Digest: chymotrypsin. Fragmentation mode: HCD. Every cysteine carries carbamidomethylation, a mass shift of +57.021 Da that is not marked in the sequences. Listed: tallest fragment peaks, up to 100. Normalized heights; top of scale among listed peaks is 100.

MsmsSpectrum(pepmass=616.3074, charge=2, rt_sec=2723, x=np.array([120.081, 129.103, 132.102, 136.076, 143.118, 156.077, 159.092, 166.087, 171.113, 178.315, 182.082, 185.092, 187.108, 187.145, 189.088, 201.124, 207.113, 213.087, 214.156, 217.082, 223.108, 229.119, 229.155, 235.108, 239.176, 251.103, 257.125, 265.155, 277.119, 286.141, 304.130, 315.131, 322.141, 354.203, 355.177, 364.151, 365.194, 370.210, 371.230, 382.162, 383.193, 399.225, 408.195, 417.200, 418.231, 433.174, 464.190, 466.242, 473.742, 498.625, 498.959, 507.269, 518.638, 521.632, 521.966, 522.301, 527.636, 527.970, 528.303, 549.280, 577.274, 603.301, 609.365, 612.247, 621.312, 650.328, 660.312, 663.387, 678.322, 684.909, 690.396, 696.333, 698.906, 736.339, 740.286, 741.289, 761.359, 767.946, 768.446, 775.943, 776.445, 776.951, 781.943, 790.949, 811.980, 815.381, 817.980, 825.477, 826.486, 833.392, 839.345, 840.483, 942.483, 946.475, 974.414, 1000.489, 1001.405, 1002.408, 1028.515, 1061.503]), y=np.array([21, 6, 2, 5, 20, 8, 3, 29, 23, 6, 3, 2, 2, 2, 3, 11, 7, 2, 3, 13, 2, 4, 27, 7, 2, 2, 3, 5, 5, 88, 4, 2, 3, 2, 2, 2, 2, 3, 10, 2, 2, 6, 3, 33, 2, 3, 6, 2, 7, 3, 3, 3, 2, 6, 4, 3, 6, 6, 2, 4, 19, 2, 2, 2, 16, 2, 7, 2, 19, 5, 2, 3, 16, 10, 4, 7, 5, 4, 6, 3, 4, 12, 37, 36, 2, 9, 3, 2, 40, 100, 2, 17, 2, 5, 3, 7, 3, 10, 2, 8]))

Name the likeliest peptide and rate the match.
GLDLPDGGHLTH
Conf.: secure, 99%

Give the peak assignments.
  143.118 a2+
  156.077 y1+
  171.113 b2+
  257.125 y2+
  286.141 b3+
  365.194 internal GGHL
  370.210 y3+
  371.230 a4+
  383.193 internal LPDG
  399.225 b4+
  408.195 y8-H2O++
  417.200 y8++
  464.190 internal PDGGH
  473.742 y9++
  507.269 y4+
  577.274 internal PDGGHL
  603.301 y6-H2O+
  621.312 y6+
  736.339 y7+
  815.381 y8-H2O+
  833.392 y8+
  946.475 y9+
  1061.503 y10+

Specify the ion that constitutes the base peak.
Ion: y8+. m/z: 833.392. Corresponds to the last 8 residues (PDGGHLTH), charge 1+.